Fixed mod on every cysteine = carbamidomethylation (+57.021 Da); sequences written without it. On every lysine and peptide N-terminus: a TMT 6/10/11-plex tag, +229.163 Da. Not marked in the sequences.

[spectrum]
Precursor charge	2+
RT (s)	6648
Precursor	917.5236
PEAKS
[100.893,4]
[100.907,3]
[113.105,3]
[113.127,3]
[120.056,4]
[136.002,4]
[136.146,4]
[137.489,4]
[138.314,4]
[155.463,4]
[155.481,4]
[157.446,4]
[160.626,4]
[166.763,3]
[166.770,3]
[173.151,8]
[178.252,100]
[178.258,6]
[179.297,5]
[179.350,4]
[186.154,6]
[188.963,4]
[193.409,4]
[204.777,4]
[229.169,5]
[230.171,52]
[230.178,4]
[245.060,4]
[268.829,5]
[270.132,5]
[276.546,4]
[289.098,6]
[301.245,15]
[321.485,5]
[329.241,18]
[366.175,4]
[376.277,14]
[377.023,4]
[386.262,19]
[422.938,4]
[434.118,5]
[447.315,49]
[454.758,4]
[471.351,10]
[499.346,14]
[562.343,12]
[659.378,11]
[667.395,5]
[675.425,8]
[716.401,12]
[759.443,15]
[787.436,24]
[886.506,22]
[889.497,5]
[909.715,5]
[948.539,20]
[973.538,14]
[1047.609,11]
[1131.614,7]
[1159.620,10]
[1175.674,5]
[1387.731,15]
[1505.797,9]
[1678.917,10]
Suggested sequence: VGLCGAVSWLDAK, secure
Modified residues: only the fixed ones; Formula: C77[13C]8H138N18[15N]2O22S; Precursor mass error: +5.6 ppm; Matched intensity: 58%; Source protein: CO-methylating acetyl-CoA synthase (Dhaf_2797, B8FXA2); Protein positions: 522-534; Species: Desulfitobacterium hafniense; Measured neutral mass: 1833.033 Da; Order not shown by the fragments: none
Assignments: 230.17 [tag ion] | 289.10 [int. CGA] | 301.25 [a1] | 329.24 [b1] | 376.28 [y1] | 386.26 [b2] | 447.32 [y2] | 471.35 [a3] | 499.35 [b3] | 562.34 [y3] | 659.38 [b4] | 675.43 [y4] | 716.40 [b5] | 759.44 [a6] | 787.44 [b6] | 886.51 [b7] | 948.54 [y6] | 973.54 [b8] | 1047.61 [y7] | 1159.62 [b9] | 1175.67 [y9] | 1387.73 [b11] | 1505.80 [y12]

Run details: The sample was sourced from Desulfitobacterium hafniense DCB-2. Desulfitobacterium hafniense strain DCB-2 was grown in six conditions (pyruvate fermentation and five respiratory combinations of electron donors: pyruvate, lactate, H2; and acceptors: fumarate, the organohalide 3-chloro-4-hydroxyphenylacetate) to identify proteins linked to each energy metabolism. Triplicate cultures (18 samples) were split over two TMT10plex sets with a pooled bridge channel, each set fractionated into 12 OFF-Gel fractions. Sample conditions: strain: DCB-2; material: cells; extract: OFF-Gel peptide fraction; fraction: 06. Enzyme used for proteolysis: trypsin. Recorded with HCD fragmentation (instrument: Orbitrap Fusion Lumos).